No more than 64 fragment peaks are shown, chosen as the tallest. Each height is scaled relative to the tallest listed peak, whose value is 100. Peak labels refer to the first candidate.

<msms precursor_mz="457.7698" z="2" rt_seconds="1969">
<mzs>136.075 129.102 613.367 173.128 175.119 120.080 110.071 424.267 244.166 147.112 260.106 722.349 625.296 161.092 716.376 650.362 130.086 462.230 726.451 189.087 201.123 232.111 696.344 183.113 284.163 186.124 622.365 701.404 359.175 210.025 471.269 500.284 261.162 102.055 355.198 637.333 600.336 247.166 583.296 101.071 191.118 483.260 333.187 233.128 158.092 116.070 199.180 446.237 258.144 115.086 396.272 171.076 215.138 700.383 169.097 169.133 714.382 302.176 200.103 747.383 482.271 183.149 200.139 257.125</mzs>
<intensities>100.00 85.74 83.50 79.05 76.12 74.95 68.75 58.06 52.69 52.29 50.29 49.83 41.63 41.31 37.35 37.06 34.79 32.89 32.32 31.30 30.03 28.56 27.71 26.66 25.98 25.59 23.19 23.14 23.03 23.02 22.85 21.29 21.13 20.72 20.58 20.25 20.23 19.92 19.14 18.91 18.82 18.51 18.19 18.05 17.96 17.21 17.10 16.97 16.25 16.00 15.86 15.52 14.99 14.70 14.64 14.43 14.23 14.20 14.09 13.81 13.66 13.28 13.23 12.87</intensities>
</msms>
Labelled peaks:
- 147.112: y1+ +K
- 244.166: y2+ +P
- 500.284: y4+ +QQ
- 613.367: y5+ +L
- 726.451: y6+ +L
- 189.087: b2+ +TS
- 302.176: b3+ +L
- 129.102: y1-H2O+
- 130.086: y1-NH3+
- 355.198: y3-NH3+
- 482.271: y4-H2O+
- 483.260: y4-NH3+
- 171.076: b2-H2O+
- 284.163: b3-H2O+
- 161.092: a2+
- 101.071: Imm-Q
Leading candidate: TSLLQQPK (confidence 0.99)
Error: +1.9 ppm
Backbone bonds with an ion: 5 of 7
Observed mass: 913.525 Da
Stretches of unproven order: T1-S2
Apparently also in the isolation window: GRPLPEPYEASR (3+, m/z 457.91): y1+ 175.119, y3+ 333.187, b4+ 424.267, y4+ 462.230, y5+ 625.296, b6+ 650.362, y6+ 722.349

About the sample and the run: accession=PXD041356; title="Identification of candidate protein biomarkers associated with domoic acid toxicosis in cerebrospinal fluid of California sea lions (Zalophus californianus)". This sample is of Zalophus californianus origin. Experimental condition: material: cerebrospinal fluid; setting: stranded animals in rehabilitation, collected post-mortem. The enzyme used for digestion was trypsin. What were the spectra measured on? Orbitrap Fusion Lumos.